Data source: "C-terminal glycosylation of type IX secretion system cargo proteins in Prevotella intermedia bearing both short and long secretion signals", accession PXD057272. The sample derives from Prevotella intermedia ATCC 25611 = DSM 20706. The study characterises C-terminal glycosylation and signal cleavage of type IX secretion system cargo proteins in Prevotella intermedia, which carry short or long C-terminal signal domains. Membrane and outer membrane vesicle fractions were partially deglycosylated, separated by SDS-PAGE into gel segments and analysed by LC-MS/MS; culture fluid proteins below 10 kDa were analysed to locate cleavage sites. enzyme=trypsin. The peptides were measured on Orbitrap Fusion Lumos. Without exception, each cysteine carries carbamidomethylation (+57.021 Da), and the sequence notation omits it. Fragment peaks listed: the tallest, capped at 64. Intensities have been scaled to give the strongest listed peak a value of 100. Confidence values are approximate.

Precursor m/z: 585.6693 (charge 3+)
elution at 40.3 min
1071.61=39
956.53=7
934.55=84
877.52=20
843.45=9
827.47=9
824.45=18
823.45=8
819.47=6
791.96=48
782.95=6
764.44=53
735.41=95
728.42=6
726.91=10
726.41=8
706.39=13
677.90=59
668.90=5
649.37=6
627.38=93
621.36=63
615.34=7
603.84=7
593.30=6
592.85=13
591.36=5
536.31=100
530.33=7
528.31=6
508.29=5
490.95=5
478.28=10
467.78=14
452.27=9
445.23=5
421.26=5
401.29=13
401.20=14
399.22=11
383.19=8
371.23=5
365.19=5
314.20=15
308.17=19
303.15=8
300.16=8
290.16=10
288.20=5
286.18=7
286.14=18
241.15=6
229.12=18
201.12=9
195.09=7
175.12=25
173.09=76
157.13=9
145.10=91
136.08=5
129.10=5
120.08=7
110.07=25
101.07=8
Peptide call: TAIDLGIHGLHPELIR
Certainty: high
PTMs: none | Precursor error: +1.2 ppm | Matched intensity: 86% | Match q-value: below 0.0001 | Observed mass: 1753.986 Da | Order not fixed by the main ion series: none
Labelled peaks:
- y_9^2+, 536.31
- y_13^2+, 735.41
- y_5, 627.38
- a_2, 145.10
- y_8, 934.55
- b_2, 173.09
- y_11^2+, 621.36
- y_12^2+, 677.90
- y_6, 764.44
- y_14^2+, 791.96
- y_9, 1071.61
- y_1, 175.12
- immonium H, 110.07
- y_7, 877.52
- internal-GIH, 308.17
- internal-DLG, 286.14
- internal-ID, 229.12
- y_5^2+, 314.20
- b_4, 401.20
- y_8^2+, 467.78
- y_10^2+, 592.85
- y_3, 401.29
- internal-IDLG, 399.22
- y_13-NH3^2+, 726.91
- y_15^2+, 827.47
- internal-ID-CO, 201.12
- b_4-H2O, 383.19
- internal-AID, 300.16
- y_13-H2O^2+, 726.41
- b_3, 286.18
- y_4, 530.33
- internal-HG, 195.09
- y_14^3+, 528.31
- y_14-H2O^2+, 782.95
- internal-GIHG, 365.19
- y_12-H2O^2+, 668.90
- internal-HGLH, 445.23
- internal-LGIH, 421.26
- y_2, 288.20